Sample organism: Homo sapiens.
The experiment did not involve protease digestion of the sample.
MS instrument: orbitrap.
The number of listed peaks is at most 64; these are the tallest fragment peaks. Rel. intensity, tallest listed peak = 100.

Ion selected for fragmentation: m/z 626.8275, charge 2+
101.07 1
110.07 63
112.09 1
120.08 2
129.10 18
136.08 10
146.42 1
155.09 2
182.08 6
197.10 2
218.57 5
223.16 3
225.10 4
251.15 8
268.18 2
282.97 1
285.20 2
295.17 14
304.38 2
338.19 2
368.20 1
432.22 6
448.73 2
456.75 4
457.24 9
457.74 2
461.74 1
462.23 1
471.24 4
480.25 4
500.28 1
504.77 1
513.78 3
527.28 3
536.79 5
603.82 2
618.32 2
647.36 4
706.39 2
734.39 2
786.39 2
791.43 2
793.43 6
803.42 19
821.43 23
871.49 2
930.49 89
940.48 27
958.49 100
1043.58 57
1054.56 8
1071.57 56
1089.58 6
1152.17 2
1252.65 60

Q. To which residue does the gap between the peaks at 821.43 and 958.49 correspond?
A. The step is 137.06; histidine (H) has residue mass 137.06 and matches it.

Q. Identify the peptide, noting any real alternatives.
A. {"KRFSQSSHLY": "confident"}

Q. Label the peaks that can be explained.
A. 182.08 y1, 295.17 y2, 432.22 y3, 285.20 b2, 647.36 b5, 734.39 b6, 821.43 b7, 958.49 b8, 1071.57 b9, 268.18 b2-NH3, 803.42 b7-H2O, 940.48 b8-H2O, 527.28 b9-H2O++, 793.43 a7, 930.49 a8, 1043.58 a9, 1252.65 p, 197.10 internal SH-CO, 223.16 internal HL-CO, 225.10 internal SH, 251.15 internal HL, 101.07 immonium Q, 110.07 immonium H, 112.09 immonium R-NH3, 120.08 immonium F, 136.08 immonium Y

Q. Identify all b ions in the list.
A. b2, b5, b6, b7, b8 and b9.

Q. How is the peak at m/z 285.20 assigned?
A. The peak at m/z 285.20 belongs to b2, i.e. the first 2 residues (KR), charge 1+.